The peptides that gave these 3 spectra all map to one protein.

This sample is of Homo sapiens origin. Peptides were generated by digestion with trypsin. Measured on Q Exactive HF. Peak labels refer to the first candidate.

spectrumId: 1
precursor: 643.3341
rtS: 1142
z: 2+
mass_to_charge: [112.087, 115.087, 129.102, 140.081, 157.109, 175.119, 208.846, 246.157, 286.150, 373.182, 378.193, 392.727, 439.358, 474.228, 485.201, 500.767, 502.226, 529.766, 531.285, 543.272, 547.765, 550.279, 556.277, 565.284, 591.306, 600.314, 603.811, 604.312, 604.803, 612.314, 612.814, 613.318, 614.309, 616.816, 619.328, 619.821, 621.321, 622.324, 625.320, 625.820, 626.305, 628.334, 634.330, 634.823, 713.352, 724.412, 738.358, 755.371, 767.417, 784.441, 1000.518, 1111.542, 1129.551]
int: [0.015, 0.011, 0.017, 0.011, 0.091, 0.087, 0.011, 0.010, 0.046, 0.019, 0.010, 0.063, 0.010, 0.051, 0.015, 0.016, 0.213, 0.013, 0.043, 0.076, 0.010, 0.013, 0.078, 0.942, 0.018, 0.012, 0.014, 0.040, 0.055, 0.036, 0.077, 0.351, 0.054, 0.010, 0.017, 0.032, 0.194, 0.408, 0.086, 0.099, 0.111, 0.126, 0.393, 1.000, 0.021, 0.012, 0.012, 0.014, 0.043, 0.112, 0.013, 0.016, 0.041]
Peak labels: imm. R-NH3 at 112.09, y1-H2O at 157.11, y1 at 175.12, y2 at 246.16, b2 at 286.15, b3 at 373.18, b6++ at 378.19, y7++ at 392.73, a4 at 474.23, b4-NH3 at 485.20, y9++ at 500.77, b4 at 502.23, y5 at 531.29, b10-NH3++ at 547.77, b10++ at 556.28, y10++ at 565.28, prec-H2O++ at 634.33, prec-NH3++ at 634.82, b6-NH3 at 738.36, b6 at 755.37, y7-NH3 at 767.42, y7 at 784.44, y9 at 1000.52, b10 at 1111.54, y10 at 1129.55
ID: RESEPRPTSAR
Probability: 99%
Runners-up: none found

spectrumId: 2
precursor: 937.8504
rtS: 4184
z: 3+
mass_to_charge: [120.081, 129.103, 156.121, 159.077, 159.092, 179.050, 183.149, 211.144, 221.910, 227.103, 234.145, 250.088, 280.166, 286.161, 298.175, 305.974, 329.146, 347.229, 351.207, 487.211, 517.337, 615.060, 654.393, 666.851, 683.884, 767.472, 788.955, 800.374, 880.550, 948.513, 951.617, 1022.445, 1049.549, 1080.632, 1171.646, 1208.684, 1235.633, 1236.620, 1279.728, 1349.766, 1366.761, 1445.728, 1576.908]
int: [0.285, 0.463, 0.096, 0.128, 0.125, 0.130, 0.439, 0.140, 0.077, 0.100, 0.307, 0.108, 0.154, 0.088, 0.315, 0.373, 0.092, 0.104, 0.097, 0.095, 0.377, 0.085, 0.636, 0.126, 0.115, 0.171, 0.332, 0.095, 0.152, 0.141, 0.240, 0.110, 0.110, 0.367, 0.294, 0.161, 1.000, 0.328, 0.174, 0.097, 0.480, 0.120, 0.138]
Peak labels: imm. F at 120.08, y1-H2O at 129.10, TG internal at 159.08, b2-NH3 at 211.14, EP internal at 227.10, y2 at 234.15, PIS-H2O internal at 280.17, PIS internal at 298.18, AQE internal at 329.15, y3 at 347.23, y5 at 517.34, y6 at 654.39, b12++ at 666.85, y13++ at 683.88, y7 at 767.47, y15++ at 788.96, y8 at 880.55, b8 at 948.51, y9 at 951.62, y10 at 1080.63, y11 at 1208.68, b11 at 1235.63, y12 at 1279.73, y13-NH3 at 1349.77, y13 at 1366.76, y15 at 1576.91
ID: KVALEM(+15.99)LFTGEPISAQEALLHGLLSK
Probability: 99%
Runners-up: none found

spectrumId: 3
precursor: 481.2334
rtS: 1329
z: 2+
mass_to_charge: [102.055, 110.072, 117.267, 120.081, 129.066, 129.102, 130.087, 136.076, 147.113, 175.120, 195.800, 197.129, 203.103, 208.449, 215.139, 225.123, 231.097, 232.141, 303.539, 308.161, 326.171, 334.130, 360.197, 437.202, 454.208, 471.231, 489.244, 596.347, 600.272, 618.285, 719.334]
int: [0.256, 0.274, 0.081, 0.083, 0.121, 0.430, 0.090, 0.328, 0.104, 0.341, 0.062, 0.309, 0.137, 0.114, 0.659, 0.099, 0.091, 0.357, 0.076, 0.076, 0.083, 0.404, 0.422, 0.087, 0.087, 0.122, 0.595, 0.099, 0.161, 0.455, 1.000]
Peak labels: a1 at 102.06, y1 at 175.12, TE-CO internal at 203.10, a2 at 215.14, b2-H2O at 225.12, TE internal at 231.10, y2 at 232.14, b3-H2O at 326.17, y3 at 360.20, y4-H2O at 471.23, y4 at 489.24, y5-H2O at 600.27, y5 at 618.29, y6 at 719.33
ID: ELTEEQGR
Probability: 99%
Runners-up: none found

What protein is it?
Enoyl-CoA hydratase domain-containing protein 3, mitochondrial (ECHDC3, Q96DC8).

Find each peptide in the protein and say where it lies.
RESEPRPTSAR (41-51), ELTEEQGR (111-118), KVALEMLFTGEPISAQEALLHGLLSK (197-222).

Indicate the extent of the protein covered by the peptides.
Coverage 15% (45/303 residues).